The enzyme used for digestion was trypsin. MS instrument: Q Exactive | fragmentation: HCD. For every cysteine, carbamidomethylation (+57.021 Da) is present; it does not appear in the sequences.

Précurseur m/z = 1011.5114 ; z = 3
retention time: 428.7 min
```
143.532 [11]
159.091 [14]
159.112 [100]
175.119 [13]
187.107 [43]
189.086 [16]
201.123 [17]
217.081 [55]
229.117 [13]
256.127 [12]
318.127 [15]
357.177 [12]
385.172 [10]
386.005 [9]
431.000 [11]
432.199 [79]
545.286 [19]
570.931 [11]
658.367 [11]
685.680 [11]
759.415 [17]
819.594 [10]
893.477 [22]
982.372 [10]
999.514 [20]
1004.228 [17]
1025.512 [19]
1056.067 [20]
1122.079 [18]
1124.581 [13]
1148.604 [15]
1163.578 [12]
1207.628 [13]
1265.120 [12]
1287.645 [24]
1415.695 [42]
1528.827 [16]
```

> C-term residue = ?
Residue: arginine (R).

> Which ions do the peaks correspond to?
a2+ at 159.112 | y3+ at 432.199 | internal-SE at 217.081 | b2+ at 187.107 | y11+ at 1415.695 | y10+ at 1287.645 | y16++ at 999.514 | y17++ at 1056.067 | y4+ at 545.286 | y8+ at 1025.512 | internal-VE-CO at 201.123 | y6+ at 759.415 | internal-SE-CO at 189.086 | y2-NH3+ at 318.127 | y9+ at 1124.581 | y1+ at 175.119 | internal-VE at 229.117 | y20++ at 1207.628 | y19-NH3++ at 1163.578 | b3-H2O+ at 256.127 | internal-LEN at 357.177 | y5+ at 658.367 | b4-H2O+ at 385.172

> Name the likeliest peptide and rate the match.
1. SVSETDATMLENLLLQYVEHTILPCR, 99%

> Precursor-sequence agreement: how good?
A theoretical m/z of 1011.5071 puts the error at +4.3 ppm.

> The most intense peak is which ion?
mz=159.112; ion=a2+; description=the first 2 residues (SV), charge 1+, minus CO

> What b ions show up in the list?
b2.

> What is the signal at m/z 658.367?
m/z 658.367 is labelled y5+, which refers to the last 5 residues (ILPCR), charge 1+.